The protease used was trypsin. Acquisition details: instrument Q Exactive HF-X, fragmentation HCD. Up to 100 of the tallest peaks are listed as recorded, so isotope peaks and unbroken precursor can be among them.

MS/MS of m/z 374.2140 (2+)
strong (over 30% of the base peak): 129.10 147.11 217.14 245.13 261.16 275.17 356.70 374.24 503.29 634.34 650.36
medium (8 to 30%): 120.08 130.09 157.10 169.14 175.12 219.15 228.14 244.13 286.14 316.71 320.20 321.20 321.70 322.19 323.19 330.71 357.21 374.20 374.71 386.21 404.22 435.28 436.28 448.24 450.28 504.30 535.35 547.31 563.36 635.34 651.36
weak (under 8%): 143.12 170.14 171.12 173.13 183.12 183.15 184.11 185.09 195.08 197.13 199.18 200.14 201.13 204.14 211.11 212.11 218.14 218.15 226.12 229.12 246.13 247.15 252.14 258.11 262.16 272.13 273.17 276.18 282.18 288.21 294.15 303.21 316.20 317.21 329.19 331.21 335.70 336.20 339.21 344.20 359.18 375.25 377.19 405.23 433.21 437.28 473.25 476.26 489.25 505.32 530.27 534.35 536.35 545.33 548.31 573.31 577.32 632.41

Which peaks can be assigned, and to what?
147.11,y1
218.15,y2
275.17,y3
404.22,y4
503.29,y5
650.36,y6
245.13,b2
344.20,b3
473.25,b4
530.27,b5
129.10,y1-H2O
130.09,y1-NH3
200.14,y2-H2O
201.13,y2-NH3
386.21,y4-H2O
217.14,a2
316.20,a3
211.11,int. VE-H2O
219.15,int. FV-CO
229.12,int. VE
247.15,int. FV
258.11,int. EGA
286.14,int. VEG
433.21,int. FVEG
120.08,F immonium
218.14,a2 isotope
246.13,b2 isotope
276.18,y3 isotope
651.36,y6 isotope

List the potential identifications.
{"PFVEGAK": "strong, 90%"}

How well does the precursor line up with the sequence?
The calculated value is m/z 374.2054, and the resulting error is +22.9 ppm.

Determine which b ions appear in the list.
b2, b3, b4 and b5.